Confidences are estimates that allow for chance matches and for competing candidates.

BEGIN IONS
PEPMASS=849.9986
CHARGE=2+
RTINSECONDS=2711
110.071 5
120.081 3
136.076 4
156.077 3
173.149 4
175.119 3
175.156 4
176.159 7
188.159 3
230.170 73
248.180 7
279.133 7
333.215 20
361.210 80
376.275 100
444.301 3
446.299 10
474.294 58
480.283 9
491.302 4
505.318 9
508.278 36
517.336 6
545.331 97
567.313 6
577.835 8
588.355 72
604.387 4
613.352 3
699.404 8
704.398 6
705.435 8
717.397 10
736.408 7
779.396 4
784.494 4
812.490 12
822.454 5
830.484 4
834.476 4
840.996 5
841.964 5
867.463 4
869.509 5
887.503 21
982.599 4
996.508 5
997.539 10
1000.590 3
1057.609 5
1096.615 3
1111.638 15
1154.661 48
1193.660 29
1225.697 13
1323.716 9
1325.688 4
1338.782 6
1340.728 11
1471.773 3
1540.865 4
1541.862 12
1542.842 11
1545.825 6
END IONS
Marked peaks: 376.275 = y1 +K(tmt), 491.302 = y2 +D, 588.355 = y3 +P, 717.397 = y4 +E, 830.484 = y5 +L, 887.503 = y6 +G, 1000.590 = y7 +I, 1057.609 = y8 +G, 1154.661 = y9 +P, 577.835 = y9++, 1225.697 = y10 +A, 613.352 = y10++, 1338.782 = y11 +I, 361.210 = b1 +(tmt)-M, 474.294 = b2 +I, 545.331 = b3 +A, 699.404 = b5 +PG, 812.490 = b6 +I, 869.509 = b7 +G, 982.599 = b8 +L, 1111.638 = b9 +E, 1323.716 = b11 +PD, 333.215 = a1, 446.299 = a2, 517.336 = a3, 784.494 = a6, 840.996 = parent-H2O++, 567.313 = internal PGIGLE, 230.170 = tag ion
Best match: (tmt)-MIAPGIGLEPDK(tmt)
Certainty: very high, 99%
Formula: C71[13C]8H133N15[15N]2O21S
Calculated mass: 1697.9792 Da
Precursor error: +2.0 ppm
Explained intensity: 74%
Cleavage: one end was not made by the enzyme

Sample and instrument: The sample under study is from Oceanidesulfovibrio marinus. Sample details: run type: fraction series; strain: CS1; material: cells. Protein digestion was performed with trypsin. Setup: Q Exactive Plus, HCD.